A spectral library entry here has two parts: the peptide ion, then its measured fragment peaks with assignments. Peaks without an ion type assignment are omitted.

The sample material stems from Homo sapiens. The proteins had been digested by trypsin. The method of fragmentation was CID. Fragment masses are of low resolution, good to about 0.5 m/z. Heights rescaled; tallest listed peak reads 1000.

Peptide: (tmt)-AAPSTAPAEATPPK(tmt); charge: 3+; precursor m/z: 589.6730
285.66: 218 <y3++>
372.17: 32 <b2+>
376.27: 39 <y1+>
413.36: 30 <b7++>
473.30: 131 <y2+>
474.22: 27 <y2+ 13C>
511.47: 137 <y8-H2O++>
513.35: 183 <b9++>
520.40: 45 <y8++>
539.79: 27 <b10-H2O++>
548.89: 478 <b10++>
570.26: 1000 <y3+>
571.41: 203 <y3+ 13C>
583.68: 360 <parent-H2O+++>
599.43: 375 <b11++>
638.97: 83 <b12-H2O++>
671.32: 123 <y4+>
672.37: 24 <y4+ 13C>
710.28: 32 <b6-H2O+>
728.30: 448 <b6+>
729.45: 85 <b6+ 13C>
896.42: 31 <b8+>
1025.40: 36 <b9+>
1096.54: 11 <b10+>
1197.52: 66 <b11+>
1198.56: 49 <b11+ 13C>
Match confidence: high, 99%

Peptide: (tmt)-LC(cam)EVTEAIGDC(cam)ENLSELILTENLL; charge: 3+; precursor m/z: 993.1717
589.17: 328 <y5+>
684.26: 164 <y6-H2O+>
702.27: 559 <y6+>
703.21: 192 <y6+ 13C>
731.22: 172 <b4+>
815.31: 314 <y7+>
816.38: 140 <y7+ 13C>
917.59: 1000 <b14++>
961.38: 431 <b6+>
962.43: 148 <b6+ 13C>
1032.39: 240 <b7+>
1082.23: 493 <b17++>
1144.48: 167 <y10+>
1145.49: 959 <b8+>
1146.55: 605 <b8+ 13C>
1195.50: 614 <b19++>
Match confidence: high, 99%

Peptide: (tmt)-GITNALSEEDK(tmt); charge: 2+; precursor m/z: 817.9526
287.19: 118 <b1+>
372.26: 97 <a2+>
376.29: 915 <y1+>
377.35: 49 <y1+ 13C>
400.31: 215 <b2+>
491.18: 189 <y2+>
501.31: 126 <b3+>
615.32: 238 <b4+>
616.25: 55 <b4+ 13C>
620.20: 257 <y3+>
658.34: 89 <a5+>
686.28: 369 <b5+>
731.18: 64 <y4-H2O+>
749.23: 128 <y4+>
771.39: 80 <a6+>
799.34: 388 <b6+>
808.91: 625 <parent-H2O++>
809.73: 634 <parent-NH3++>
836.23: 313 <y5+>
837.19: 54 <y5+ 13C>
886.54: 132 <b7+>
949.54: 295 <y6+>
997.49: 53 <b8-H2O+>
1015.46: 191 <b8+>
1016.41: 54 <b8+ 13C>
1020.45: 162 <y7+>
1144.65: 203 <b9+>
1235.49: 221 <y9+>
1236.50: 84 <y9+ 13C>
1259.61: 1000 <b10+>
1260.72: 224 <b10+ 13C>
1348.66: 49 <y10+>
Match confidence: high, 99%

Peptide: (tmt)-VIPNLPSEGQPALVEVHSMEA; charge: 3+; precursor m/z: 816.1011
442.19: 279 <b2+>
574.18: 171 <y5+>
591.69: 177 <y11++>
633.22: 323 <b10++>
653.33: 141 <b4+>
673.18: 177 <y6+>
681.75: 124 <b11++>
717.00: 324 <b12++>
766.35: 1000 <b5+>
773.71: 562 <b13++>
802.15: 468 <y7+>
823.41: 331 <b14++>
841.33: 420 <y16++>
901.19: 241 <y8+>
954.32: 446 <y18++>
1114.87: 562 <b19++>
1182.43: 261 <y11+>
1264.65: 240 <b10+>
Match confidence: high, 99%